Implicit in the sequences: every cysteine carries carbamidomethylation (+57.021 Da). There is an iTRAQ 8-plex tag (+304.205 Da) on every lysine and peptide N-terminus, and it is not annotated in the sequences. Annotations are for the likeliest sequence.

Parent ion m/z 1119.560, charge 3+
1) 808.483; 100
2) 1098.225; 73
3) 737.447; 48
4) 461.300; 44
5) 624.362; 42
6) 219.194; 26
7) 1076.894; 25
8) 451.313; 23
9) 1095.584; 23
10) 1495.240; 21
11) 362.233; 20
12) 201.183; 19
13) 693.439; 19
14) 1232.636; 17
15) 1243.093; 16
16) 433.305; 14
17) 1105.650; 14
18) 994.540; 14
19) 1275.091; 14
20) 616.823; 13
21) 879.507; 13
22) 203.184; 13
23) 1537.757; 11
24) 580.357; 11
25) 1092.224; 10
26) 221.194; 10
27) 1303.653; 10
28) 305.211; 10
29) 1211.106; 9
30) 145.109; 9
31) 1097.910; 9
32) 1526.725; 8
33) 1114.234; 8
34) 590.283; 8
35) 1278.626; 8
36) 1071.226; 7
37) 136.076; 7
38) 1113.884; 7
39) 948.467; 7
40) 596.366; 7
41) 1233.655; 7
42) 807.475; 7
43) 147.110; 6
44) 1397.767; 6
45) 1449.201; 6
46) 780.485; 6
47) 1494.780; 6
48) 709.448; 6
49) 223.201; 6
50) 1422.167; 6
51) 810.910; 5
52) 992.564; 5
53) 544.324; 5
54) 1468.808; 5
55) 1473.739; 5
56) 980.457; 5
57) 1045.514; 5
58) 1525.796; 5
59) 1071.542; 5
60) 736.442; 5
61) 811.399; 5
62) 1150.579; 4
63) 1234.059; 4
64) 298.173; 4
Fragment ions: 136.076 is imm. Y, 298.173 is internal PSL, 305.211 is whole tag, 362.233 is b1, 433.305 is a2, 451.313 is y1, 461.300 is b2, 580.357 is y2, 590.283 is internal PSLYE, 596.366 is a3, 616.823 is y8²⁺, 624.362 is b3, 693.439 is y3, 709.448 is a4, 737.447 is b4, 780.485 is a5, 808.483 is b5, 879.507 is y5, 980.457 is y15²⁺, 992.564 is b7, 994.540 is y6, 1095.584 is y7, 1098.225 is prec-CH4SO³⁺, 1105.650 is b8, 1113.884 is prec-NH3³⁺, 1232.636 is y8, 1275.091 is b21²⁺, 1303.653 is y9, 1397.767 is b10, 1468.808 is b11, 1473.739 is y11-CH4SO, 1525.796 is b12, 1537.757 is y11
Call: GVYLAPSLYEAGFM[Oxidation]SM[Oxidation]AHTDADIEK, probability 0.99
Mods: oxidation on M14 and oxidation on M16 | Elemental formula: C135[13C]14H230N34[15N]2O47S2 | Monoisotopic mass: 3355.6566 Da | Protein's organism: Phaeodactylum tricornutum | Neutral mass: 3355.658 Da | Order taken from the database: P6-S7, Y9-E10, F13-M14, S15-M16

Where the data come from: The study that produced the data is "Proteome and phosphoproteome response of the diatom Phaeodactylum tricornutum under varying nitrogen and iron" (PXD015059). The sample derives from Phaeodactylum tricornutum. Sample details: material: cells. Enzyme: trypsin. The measurements were made on LTQ Orbitrap Velos.